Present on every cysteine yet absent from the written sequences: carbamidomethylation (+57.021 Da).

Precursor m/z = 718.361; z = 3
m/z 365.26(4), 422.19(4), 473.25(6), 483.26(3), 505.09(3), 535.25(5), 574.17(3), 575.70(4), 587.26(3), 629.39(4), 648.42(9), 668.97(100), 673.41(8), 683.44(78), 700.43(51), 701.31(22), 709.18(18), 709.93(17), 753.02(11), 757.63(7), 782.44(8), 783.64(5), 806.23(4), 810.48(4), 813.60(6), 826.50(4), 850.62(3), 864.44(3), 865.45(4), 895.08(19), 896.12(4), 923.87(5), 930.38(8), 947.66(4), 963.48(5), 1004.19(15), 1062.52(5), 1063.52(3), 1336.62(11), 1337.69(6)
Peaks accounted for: {"y_3": 365.26, "y_4": 422.19, "y_9²⁺": 505.09, "b_5": 648.42, "y_7": 782.44, "y_7 13C": 783.64, "b_7-H2O": 826.50, "y_16-H2O²⁺": 850.62, "b_16²⁺": 895.08, "b_17²⁺": 930.38, "b_18²⁺": 1004.19}
Best match: FCQVLPVGN[Deamidated]ELLSCLGAFK
Conf.: 0.60
Measured neutral mass: 2152.061 Da

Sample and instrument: This sample is of Arabidopsis thaliana origin. The digest was prepared with trypsin. The spectra were recorded on LTQ Orbitrap Velos. Fragments were measured at unit resolution, so match them within 0.5 m/z.